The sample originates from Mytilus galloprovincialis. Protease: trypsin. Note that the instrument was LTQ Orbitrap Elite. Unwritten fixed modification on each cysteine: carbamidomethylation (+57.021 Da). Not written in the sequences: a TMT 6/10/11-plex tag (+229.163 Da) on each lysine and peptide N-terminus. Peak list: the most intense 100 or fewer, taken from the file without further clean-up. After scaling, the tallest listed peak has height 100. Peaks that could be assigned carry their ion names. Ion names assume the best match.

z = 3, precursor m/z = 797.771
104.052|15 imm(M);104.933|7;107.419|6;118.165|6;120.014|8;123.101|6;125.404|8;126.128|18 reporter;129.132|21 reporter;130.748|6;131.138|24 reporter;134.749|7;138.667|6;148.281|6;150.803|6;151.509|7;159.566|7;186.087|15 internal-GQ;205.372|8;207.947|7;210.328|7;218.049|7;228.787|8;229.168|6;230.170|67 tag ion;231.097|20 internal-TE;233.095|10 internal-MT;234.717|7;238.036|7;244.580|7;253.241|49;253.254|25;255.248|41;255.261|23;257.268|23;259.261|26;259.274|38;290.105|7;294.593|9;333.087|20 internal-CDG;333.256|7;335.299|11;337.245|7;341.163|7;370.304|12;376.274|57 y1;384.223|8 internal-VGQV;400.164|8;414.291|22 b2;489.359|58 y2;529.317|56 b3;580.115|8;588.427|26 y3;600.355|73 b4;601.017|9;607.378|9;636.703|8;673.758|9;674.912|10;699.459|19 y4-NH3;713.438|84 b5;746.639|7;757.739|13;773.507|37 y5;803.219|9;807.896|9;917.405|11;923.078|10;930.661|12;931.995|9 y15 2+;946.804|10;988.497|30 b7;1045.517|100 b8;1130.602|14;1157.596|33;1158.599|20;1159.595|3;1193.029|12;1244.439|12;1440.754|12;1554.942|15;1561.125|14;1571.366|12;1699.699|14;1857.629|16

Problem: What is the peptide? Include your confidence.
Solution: ALN[+0.9840]ALCDGLMTEVGQVLK
Confidence: 99%

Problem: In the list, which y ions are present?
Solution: y1, y2, y3, y5 and y15.